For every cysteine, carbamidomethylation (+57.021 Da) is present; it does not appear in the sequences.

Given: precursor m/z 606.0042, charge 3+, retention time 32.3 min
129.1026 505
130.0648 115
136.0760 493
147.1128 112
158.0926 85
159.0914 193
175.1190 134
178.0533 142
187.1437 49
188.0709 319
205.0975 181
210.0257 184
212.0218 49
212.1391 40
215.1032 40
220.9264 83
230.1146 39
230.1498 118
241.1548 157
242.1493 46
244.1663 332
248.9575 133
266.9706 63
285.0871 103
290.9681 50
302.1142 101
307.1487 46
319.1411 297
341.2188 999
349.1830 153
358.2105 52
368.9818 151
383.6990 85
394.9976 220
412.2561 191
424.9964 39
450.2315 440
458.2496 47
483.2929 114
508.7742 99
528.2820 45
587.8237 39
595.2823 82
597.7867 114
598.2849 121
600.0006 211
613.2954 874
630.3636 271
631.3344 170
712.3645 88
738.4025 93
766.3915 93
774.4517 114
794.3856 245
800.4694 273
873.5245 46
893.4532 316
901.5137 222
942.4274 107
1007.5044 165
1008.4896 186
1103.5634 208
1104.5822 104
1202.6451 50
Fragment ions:
- 147.1128: y1 +K
- 244.1663: y2 +P
- 341.2188: y3 +P
- 412.2561: y4 +A
- 483.2929: y5 +A
- 242.1493: y5²⁺
- 630.3636: y6 +F
- 800.4694: y8 +GL
- 901.5137: y9 +T
- 230.1498: b2 +TK
- 358.2105: b3 +Q
- 458.2496: b8²⁺
- 508.7742: b9²⁺ +T
- 738.4025: b14²⁺
- 129.1026: y1-H2O
- 212.1391: b2-H2O
- 528.2820: b10-H2O²⁺
- 600.0006: parent-H2O³⁺
Interpretation: TKQQSTQLTGLFAAPPK
Probability correct: 99%
PTMs: none; Molecular formula: C81H134N22O25; Calculated mass: 1814.9890 Da; Mass error: +0.9 ppm; Bonds covered: 10 of 16; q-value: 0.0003; Species: Dictyostelium discoideum; Measured neutral mass: 1814.991 Da
Likely co-fragmented peptide: KLLQYAGVDDVYTSSR/3 at m/z 605.65, with y1 175.1190, y3 349.1830, y4 450.2315, y5 613.2954, y6 712.3645, b7 774.4517, b8 873.5245, b11 1202.6451

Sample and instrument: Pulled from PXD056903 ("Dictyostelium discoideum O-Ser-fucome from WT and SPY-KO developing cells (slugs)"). organism=Dictyostelium discoideum. Recorded for this sample: strain: AX3; genotype: wild type; treatment: immunoprecipitation with anti-O-Ser-fucose antibody; extract: anti-FOS immunoprecipitate. The proteins were cleaved with trypsin. For these measurements the instrument was Q Exactive Plus and fragmentation was done by HCD.